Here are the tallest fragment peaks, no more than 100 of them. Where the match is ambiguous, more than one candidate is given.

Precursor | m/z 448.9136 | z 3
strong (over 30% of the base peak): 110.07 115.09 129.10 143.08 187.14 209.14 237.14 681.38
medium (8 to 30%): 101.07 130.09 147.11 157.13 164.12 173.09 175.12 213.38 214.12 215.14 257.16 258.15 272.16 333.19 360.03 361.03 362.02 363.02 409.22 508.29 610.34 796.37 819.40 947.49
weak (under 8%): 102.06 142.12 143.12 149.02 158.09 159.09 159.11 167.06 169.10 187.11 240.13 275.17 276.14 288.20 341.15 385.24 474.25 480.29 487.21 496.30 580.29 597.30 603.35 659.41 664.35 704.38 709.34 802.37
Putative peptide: AAAAIKDNKEWK [very strong]
PTMs: none; Formula: C60H97N17O18; Monoisotopic mass: 1343.7197 Da; Share of listed intensity explained: 30%; Bond coverage: 7 of 11; Neutral mass: 1343.719 Da
Explained peaks: 102.06 [imm. E], 115.09 [a2], 129.10 [y1-H2O], 130.09 [y1-NH3], 143.08 [b2], 147.11 [y1], 159.09 [imm. W], 214.12 [b3], 333.19 [y2], 474.25 [y7^2], 704.38 [y5], 802.37 [y6-NH3], 819.40 [y6], 947.49 [y7]

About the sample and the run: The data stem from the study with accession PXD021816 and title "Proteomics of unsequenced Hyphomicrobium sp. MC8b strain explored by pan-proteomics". Sample source (organism): Hyphomicrobium sp. MC8b. Sample details: strain: MC8b; material: cells; medium: mineral minimal medium; time: exponential phase; genome: PRJEB40967. Digest: trypsin. These spectra were measured on Q Exactive HF.